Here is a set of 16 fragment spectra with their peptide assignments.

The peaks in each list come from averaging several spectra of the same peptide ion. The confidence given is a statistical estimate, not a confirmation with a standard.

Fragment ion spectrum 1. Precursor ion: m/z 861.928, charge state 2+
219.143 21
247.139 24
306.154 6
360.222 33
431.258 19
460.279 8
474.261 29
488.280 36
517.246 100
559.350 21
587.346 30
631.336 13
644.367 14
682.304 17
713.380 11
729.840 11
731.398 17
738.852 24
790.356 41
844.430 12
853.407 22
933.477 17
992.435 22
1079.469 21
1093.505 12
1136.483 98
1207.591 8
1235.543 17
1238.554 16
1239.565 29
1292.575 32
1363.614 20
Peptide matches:
#1 FVIAGVGSMAC(cam)IPNMR, 0.99
Marked peaks: 219.143 (a2), 247.139 (b2), 306.154 (y2), 360.222 (b3), 431.258 (b4), 460.279 (a5), 488.280 (b5), 517.246 (y4), 559.350 (a6), 587.346 (b6), 644.367 (b7), 682.304 (y13 2+), 713.380 (b8-H2O), 729.840 (y14-H2O 2+), 731.398 (b8), 738.852 (y14 2+), 790.356 (y6), 844.430 (b9-H2O), 853.407 (parent-NH3 2+), 933.477 (b10), 992.435 (y8), 1079.469 (y9), 1093.505 (b11), 1136.483 (y10), 1235.543 (y11), 1292.575 (y12), 1363.614 (y13)

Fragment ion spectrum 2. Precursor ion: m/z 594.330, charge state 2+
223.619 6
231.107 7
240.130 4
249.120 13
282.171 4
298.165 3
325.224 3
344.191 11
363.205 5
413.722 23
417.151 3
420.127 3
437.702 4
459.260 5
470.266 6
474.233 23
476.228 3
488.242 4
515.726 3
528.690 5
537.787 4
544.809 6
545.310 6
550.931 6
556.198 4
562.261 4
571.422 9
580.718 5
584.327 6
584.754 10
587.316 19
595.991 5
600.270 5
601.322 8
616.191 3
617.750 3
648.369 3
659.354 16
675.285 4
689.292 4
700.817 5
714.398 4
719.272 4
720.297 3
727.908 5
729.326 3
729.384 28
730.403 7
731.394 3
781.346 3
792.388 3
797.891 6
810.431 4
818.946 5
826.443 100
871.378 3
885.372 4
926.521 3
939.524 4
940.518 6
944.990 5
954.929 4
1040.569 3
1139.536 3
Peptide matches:
#1 FTLPAAIGGGAGR, 0.99
Marked peaks: 231.107 (b2-H2O), 240.130 (internal-PAA), 249.120 (b2), 344.191 (b3-H2O), 413.722 (y10 2+), 459.260 (b4), 470.266 (y11 2+), 474.233 (y6), 587.316 (y7), 601.322 (b6), 714.398 (b7), 729.384 (y9), 810.431 (b9-H2O), 826.443 (y10), 939.524 (y11), 1040.569 (y12)

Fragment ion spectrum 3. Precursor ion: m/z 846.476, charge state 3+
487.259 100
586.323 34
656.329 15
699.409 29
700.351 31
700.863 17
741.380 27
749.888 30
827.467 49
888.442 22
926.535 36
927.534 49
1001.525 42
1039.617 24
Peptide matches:
#1 GAGLTNQVFLPTEAVLVQIVPWGK, 0.90
Marked peaks: 487.259 (y4), 586.323 (y5), 699.409 (y6), 741.380 (b8), 827.467 (y7), 888.442 (b9), 926.535 (y8), 1001.525 (b10), 1039.617 (y9)

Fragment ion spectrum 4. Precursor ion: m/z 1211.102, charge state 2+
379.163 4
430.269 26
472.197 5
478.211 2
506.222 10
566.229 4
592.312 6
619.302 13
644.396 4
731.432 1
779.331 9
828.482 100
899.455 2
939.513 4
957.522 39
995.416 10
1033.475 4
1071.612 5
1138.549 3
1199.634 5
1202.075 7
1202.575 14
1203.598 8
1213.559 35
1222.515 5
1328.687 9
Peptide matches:
#1 GADYVLC(cam)NTVEELEPSTIAALR, 0.90
Marked peaks: 430.269 (y4), 506.222 (b5), 619.302 (b6), 644.396 (y6), 731.432 (y7), 779.331 (b7), 828.482 (y8), 939.513 (y9-H2O), 957.522 (y9), 1138.549 (y20-NH3 2+), 1199.634 (y11), 1202.075 (parent-H2O 2+), 1202.575 (parent-NH3 2+), 1222.515 (b11), 1328.687 (y12)

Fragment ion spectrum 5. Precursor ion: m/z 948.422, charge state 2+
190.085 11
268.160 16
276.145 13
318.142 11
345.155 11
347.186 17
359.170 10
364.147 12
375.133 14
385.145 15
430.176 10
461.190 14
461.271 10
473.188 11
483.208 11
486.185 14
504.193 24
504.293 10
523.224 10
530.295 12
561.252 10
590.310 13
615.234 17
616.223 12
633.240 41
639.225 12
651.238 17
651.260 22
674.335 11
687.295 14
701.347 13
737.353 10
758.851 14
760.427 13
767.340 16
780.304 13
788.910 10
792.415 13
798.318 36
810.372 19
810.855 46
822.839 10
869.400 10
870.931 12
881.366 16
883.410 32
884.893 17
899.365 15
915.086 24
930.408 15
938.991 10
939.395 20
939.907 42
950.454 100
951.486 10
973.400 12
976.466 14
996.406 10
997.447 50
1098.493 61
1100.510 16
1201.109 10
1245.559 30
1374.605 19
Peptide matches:
#1 EFSGTEFTNFM(ox)ELAEK, 0.99
Marked peaks: 276.145 (y2), 347.186 (y3), 364.147 (b3), 504.193 (b5-H2O), 633.240 (b6-H2O), 651.260 (b6), 780.304 (b7-H2O), 798.318 (b7), 881.366 (b8-H2O), 883.410 (y7), 899.365 (b8), 939.395 (parent-H2O 2+), 939.907 (parent-NH3 2+), 997.447 (y8), 1098.493 (y9), 1245.559 (y10), 1374.605 (y11)

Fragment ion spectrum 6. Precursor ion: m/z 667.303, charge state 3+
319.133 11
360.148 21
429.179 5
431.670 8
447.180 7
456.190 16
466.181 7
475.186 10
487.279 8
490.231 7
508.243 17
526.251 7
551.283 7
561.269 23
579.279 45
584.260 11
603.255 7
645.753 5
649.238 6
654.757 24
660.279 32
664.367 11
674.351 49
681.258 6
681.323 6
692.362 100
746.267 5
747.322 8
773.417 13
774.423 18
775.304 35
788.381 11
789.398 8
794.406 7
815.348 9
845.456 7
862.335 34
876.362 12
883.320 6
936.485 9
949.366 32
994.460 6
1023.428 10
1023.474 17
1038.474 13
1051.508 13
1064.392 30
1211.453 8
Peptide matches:
#1 EQIHALPFDSSDGFHHY, 0.99
Marked peaks: 319.133 (y2), 360.148 (internal-PFD), 431.670 (y7 2+), 447.180 (internal-PFDS), 456.190 (y3), 466.181 (y8-H2O 2+), 475.186 (y8 2+), 490.231 (b4-H2O), 508.243 (b4), 526.251 (b9 2+), 551.283 (a5), 561.269 (b5-H2O), 579.279 (b5), 603.255 (y4), 645.753 (y11-H2O 2+), 649.238 (internal-PFDSSD), 654.757 (y11 2+), 660.279 (y5), 664.367 (a6), 674.351 (b6-H2O), 692.362 (b6), 775.304 (y6), 815.348 (y14 2+), 862.335 (y7), 936.485 (b8), 949.366 (y8), 1051.508 (b9), 1064.392 (y9), 1211.453 (y10)

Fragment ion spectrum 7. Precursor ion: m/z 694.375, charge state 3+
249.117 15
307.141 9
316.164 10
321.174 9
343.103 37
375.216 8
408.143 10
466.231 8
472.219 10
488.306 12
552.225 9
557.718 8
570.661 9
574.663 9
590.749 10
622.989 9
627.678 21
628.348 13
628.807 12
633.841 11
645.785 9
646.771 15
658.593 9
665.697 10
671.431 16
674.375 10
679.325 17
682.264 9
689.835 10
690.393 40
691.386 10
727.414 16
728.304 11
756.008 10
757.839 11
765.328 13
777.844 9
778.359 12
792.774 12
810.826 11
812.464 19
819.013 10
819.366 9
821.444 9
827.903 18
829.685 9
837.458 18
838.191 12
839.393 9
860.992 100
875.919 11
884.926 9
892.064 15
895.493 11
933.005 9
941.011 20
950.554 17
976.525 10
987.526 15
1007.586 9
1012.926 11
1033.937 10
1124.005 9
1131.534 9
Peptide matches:
#1 EAC(cam)PGIHPVLGLFTTLLDK, 0.99
Marked peaks: 343.103 (b3-H2O), 375.216 (y3), 472.219 (b9-H2O 2+), 488.306 (y4), 627.678 (y17 3+), 690.393 (y6), 691.386 (y6 iso1), 727.414 (y13 2+), 765.328 (b7), 812.464 (y15 2+), 837.458 (y7), 860.992 (y16 2+), 941.011 (y17 2+), 950.554 (y8), 976.525 (y18 2+), 1007.586 (y9), 1131.534 (b11)

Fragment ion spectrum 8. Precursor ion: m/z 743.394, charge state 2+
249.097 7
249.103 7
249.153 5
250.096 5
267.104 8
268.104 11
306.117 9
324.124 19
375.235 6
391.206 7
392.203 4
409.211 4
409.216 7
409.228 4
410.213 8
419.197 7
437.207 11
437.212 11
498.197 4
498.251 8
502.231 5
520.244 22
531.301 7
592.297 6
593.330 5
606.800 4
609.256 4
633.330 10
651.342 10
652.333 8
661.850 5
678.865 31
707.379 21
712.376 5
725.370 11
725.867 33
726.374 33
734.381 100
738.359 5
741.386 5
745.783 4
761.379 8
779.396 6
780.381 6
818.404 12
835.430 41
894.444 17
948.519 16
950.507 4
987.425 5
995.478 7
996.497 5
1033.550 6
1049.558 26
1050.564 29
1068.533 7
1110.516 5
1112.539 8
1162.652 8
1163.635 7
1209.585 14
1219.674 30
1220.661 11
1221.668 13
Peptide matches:
#1 EHGLTLQNFASIR, 0.99
Marked peaks: 249.097 (b2-H2O), 267.104 (b2), 306.117 (b3-H2O), 324.124 (b3), 375.235 (y3), 409.216 (y7-H2O 2+), 419.197 (b4-H2O), 437.212 (b4), 520.244 (b5-H2O), 593.330 (y5), 633.330 (b6-H2O), 651.342 (b6), 678.865 (y12 2+), 707.379 (y6), 734.381 (parent-H2O 2+), 761.379 (b7-H2O), 779.396 (b7), 818.404 (y7-NH3), 835.430 (y7), 948.519 (y8), 1049.558 (y9), 1050.564 (y9 iso1), 1162.652 (y10), 1219.674 (y11), 1220.661 (y11 iso1), 1221.668 (y11 iso2)

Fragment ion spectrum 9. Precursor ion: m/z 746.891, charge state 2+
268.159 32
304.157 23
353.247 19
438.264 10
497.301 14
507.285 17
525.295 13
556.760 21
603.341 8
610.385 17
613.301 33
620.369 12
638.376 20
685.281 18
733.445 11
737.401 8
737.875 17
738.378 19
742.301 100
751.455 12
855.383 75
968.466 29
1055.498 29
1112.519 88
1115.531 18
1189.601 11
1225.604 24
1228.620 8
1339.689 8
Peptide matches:
#1 GPLLGSIIGHEDER, 0.99
Marked peaks: 268.159 (b3), 304.157 (y2), 438.264 (b5), 497.301 (a6), 507.285 (b6-H2O), 525.295 (b6), 556.760 (y10 2+), 610.385 (a7), 613.301 (y11 2+), 620.369 (b7-H2O), 638.376 (b7), 685.281 (y5), 733.445 (b8-H2O), 737.875 (parent-H2O 2+), 738.378 (parent-H2O 2+ iso1), 742.301 (y6), 751.455 (b8), 855.383 (y7), 968.466 (y8), 1055.498 (y9), 1112.519 (y10), 1189.601 (b12), 1225.604 (y11)

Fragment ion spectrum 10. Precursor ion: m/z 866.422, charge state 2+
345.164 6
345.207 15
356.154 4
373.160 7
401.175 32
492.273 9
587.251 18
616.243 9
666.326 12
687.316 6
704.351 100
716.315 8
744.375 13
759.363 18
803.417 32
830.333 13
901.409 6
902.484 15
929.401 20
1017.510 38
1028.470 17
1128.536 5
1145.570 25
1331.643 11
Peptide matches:
#1 DVWWQDVVPDFPTK, 0.99
Marked peaks: 345.164 (internal-WW-CO), 345.207 (y3), 373.160 (internal-WW), 401.175 (b3), 492.273 (y4), 587.251 (b4), 616.243 (internal-WWQD), 666.326 (y11 2+), 704.351 (y6), 759.363 (y12 2+), 803.417 (y7), 830.333 (b6), 901.409 (a7), 902.484 (y8), 929.401 (b7), 1017.510 (y9), 1028.470 (b8), 1128.536 (y10-NH3), 1145.570 (y10), 1331.643 (y11)

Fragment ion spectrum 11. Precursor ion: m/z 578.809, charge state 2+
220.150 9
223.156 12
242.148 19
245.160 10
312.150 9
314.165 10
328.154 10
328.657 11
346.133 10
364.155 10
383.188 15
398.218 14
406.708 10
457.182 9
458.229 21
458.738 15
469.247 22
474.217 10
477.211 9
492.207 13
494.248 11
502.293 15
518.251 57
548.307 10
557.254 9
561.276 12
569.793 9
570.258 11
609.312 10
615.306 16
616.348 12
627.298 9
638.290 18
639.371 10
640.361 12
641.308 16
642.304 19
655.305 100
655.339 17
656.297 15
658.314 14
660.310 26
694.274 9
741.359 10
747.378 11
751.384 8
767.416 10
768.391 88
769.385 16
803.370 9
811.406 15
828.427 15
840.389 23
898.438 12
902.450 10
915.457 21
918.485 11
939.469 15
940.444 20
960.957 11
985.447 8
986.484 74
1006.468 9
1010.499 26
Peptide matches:
#1 GLAFLHGDQAK, 0.99
Marked peaks: 242.148 (b3), 328.154 (y6 2+), 398.218 (internal-FLH), 458.229 (y8 2+), 458.738 (y8 2+ iso1), 469.247 (internal-AFLH), 502.293 (b5), 518.251 (y5), 569.793 (parent-H2O 2+), 638.290 (y6-NH3), 639.371 (b6), 655.305 (y6), 656.297 (y6 iso1), 751.384 (y7-NH3), 768.391 (y7), 769.385 (y7 iso1), 811.406 (b8), 898.438 (y8-NH3), 915.457 (y8), 939.469 (b9), 986.484 (y9), 1010.499 (b10)

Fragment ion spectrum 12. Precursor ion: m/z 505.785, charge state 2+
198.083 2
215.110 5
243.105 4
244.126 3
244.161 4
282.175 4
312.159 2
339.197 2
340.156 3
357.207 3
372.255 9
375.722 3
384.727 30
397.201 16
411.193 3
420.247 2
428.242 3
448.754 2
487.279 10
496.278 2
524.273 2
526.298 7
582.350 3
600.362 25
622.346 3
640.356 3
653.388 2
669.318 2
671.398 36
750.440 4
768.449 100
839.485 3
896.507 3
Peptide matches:
#1 GGGAPALDKPK, 0.99
Marked peaks: 215.110 (a4), 243.105 (b4), 244.126 (internal-DK), 244.161 (y2), 282.175 (internal-PAL), 312.159 (a5), 340.156 (b5), 357.207 (internal-LDK), 372.255 (y3), 375.722 (y7-H2O 2+), 384.727 (y7 2+), 397.201 (internal-PALD), 411.193 (b6), 420.247 (y8 2+), 428.242 (internal-ALDK), 448.754 (y9 2+), 487.279 (y4), 496.278 (a7), 524.273 (b7), 582.350 (y5-H2O), 600.362 (y5), 622.346 (internal-PALDKP), 653.388 (y6-H2O), 671.398 (y6), 750.440 (y7-H2O), 768.449 (y7), 839.485 (y8), 896.507 (y9)

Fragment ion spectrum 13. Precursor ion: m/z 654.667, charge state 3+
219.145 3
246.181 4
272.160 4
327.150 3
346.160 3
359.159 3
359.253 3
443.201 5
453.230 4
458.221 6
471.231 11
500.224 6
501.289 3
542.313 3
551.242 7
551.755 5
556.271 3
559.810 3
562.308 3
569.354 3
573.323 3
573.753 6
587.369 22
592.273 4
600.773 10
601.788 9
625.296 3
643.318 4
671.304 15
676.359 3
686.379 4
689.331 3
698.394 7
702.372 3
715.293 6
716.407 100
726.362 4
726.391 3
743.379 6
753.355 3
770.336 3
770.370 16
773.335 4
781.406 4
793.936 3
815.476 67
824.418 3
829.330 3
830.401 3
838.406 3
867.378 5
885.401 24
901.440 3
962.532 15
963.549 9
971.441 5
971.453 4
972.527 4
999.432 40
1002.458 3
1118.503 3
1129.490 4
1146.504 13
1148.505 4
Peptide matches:
#1 GLTHFDVDN(deam)FVEEVLVK, 0.99
Marked peaks: 246.181 (y2), 272.160 (b3), 327.150 (b6-H2O 2+), 359.253 (y3), 443.201 (b8 2+), 471.231 (internal-EEVL), 556.271 (b5), 569.354 (y5-H2O), 587.369 (y5), 643.318 (a6), 671.304 (b6), 698.394 (y6-H2O), 716.407 (y6), 770.370 (b7), 815.476 (y7), 867.378 (b8-H2O), 885.401 (b8), 962.532 (y8), 963.549 (y8 iso1), 1129.490 (b10-H2O)

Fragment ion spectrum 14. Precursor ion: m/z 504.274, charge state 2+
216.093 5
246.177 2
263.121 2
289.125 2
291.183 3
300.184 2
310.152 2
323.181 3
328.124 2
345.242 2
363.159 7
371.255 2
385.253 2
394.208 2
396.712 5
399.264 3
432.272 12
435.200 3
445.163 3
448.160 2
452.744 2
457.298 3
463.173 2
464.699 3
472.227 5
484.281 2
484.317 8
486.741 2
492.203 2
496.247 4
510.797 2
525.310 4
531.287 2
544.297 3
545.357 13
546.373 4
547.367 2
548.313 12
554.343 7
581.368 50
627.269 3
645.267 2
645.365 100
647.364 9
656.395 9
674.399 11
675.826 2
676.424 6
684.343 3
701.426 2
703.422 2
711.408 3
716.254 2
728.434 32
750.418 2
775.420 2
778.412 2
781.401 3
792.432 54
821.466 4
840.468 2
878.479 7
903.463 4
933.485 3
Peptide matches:
#1 EGFEISVVK, 0.90
Marked peaks: 246.177 (y2), 345.242 (y3), 432.272 (y4), 445.163 (b4-H2O), 463.173 (b4), 545.357 (y5), 645.267 (b6-H2O), 656.395 (y6-H2O), 674.399 (y6), 821.466 (y7), 878.479 (y8)

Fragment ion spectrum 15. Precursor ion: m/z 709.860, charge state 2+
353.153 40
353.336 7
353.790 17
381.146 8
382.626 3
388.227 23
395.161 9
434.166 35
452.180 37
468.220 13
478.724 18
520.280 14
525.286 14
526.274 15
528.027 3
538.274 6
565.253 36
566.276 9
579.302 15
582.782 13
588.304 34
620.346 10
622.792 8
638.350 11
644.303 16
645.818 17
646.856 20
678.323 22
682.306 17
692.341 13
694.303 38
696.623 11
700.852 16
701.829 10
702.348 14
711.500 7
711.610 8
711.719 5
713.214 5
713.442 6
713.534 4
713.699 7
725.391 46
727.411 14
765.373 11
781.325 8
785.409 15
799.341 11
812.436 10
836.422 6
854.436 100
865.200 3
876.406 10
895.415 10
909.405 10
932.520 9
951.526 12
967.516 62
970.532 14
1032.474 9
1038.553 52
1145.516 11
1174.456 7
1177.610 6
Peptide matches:
#1 GADHALESIHNVR, 0.99
Marked peaks: 353.153 (a4), 381.146 (b4), 388.227 (y3), 395.161 (internal-ADHA), 434.166 (b5-H2O), 452.180 (b5), 525.286 (y4), 565.253 (b6), 579.302 (y10-H2O 2+), 588.304 (y10 2+), 622.792 (b12 2+), 638.350 (y5), 645.818 (y11 2+), 694.303 (b7), 700.852 (parent-H2O 2+), 725.391 (y6), 781.325 (b8), 836.422 (y7-H2O), 854.436 (y7), 876.406 (b9-H2O), 967.516 (y8), 1038.553 (y9), 1145.516 (b11)

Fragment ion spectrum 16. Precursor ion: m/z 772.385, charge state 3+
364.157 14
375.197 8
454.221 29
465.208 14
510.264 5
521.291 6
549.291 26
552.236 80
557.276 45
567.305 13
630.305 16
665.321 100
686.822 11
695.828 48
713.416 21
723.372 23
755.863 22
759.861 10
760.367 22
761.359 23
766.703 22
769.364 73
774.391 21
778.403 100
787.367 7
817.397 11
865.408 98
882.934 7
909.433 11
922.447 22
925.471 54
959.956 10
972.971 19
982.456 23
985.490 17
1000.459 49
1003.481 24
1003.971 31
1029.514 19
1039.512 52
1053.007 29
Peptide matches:
#1 EM(ox)GLKPDVNLYNFLISTC(cam)GK, 0.99
Marked peaks: 364.157 (y3), 375.197 (internal-NFL), 465.208 (y4), 552.236 (y5), 557.276 (b10 2+), 665.321 (y6), 686.822 (b12-H2O 2+), 695.828 (b12 2+), 760.367 (b13-H2O 2+), 766.703 (parent-NH3 3+), 769.364 (b13 2+), 778.403 (y7), 787.367 (b7), 817.397 (b14-NH3 2+), 925.471 (y8), 982.456 (b9-H2O), 1000.459 (b9), 1039.512 (y9)

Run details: The biological source of the sample is Zea mays. Acquired with CID fragmentation.